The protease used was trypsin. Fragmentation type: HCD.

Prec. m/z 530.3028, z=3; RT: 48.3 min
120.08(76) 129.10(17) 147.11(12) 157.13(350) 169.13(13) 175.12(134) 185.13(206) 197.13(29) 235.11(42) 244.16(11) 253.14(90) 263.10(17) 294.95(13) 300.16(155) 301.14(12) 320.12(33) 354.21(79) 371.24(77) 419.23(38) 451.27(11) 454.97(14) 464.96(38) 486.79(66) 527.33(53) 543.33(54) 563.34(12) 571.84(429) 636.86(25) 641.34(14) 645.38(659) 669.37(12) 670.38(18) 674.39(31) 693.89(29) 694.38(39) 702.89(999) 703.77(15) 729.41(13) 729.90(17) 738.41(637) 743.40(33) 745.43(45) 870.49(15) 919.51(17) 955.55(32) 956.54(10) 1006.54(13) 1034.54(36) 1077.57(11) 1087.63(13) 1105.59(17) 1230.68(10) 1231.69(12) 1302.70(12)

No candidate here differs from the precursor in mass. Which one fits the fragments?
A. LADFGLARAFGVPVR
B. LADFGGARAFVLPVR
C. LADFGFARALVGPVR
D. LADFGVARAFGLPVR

Candidate A. A count of matched b and y ions gives 14 for A, 10 for B, 10 for C and 10 for D.

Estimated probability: 99%
Fragment annotation: 175.12 = y1, 371.24 = y3, 527.33 = y5, 674.39 = y6, 745.43 = y7, 451.27 = y8^2, 486.79 = y9^2, 543.33 = y10^2, 571.84 = y11^2, 645.38 = y12^2, 702.89 = y13^2, 738.41 = y14^2, 185.13 = b2, 300.16 = b3, 354.21 = y3-NH3, 955.55 = y9-NH3, 636.86 = y12-NH3^2, 693.89 = y13-H2O^2, 694.38 = y13-NH3^2, 729.41 = y14-H2O^2, 729.90 = y14-NH3^2, 157.13 = a2, 169.13 = int. VP-CO, 197.13 = int. VP, 235.11 = int. DF-CO, 263.10 = int. DF, 320.12 = int. DFG, 120.08 = immonium F